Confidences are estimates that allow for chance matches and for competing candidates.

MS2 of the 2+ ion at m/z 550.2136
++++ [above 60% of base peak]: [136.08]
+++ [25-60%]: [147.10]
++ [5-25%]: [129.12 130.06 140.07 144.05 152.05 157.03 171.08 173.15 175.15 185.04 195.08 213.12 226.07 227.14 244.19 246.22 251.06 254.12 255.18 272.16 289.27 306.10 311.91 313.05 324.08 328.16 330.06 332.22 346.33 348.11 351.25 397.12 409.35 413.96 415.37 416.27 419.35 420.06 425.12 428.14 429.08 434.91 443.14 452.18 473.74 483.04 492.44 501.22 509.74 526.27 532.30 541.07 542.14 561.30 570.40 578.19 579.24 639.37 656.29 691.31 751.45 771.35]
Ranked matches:
- ETDDIDS[+79.9663]PK | very high
Modified residues: phosphorylation on S7; Explained intensity: 23%; Cleavages seen: 4 of 8; From protein: LIM and calponin homology domains-containing protein 1 (Limch1, Q3UH68)
Ion assignments:
* 129.12 = y1-H2O
* 147.10 = y1
* 213.12 = b2-H2O
* 226.07 = y2-H2O
* 227.14 = y2-NH3
* 244.19 = y2
* 328.16 = b3-H2O
* 428.14 = y4-H3PO4
* 429.08 = y4-H3PO4 isotope
* 443.14 = b4-H2O
* 526.27 = y4
* 639.37 = y5
* 656.29 = y6-H3PO4
* 771.35 = y7-H3PO4

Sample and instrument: Taxon: Mus musculus. The peptides were measured on Orbitrap Fusion Lumos. Fragment m/z values are accurate only to about 0.5.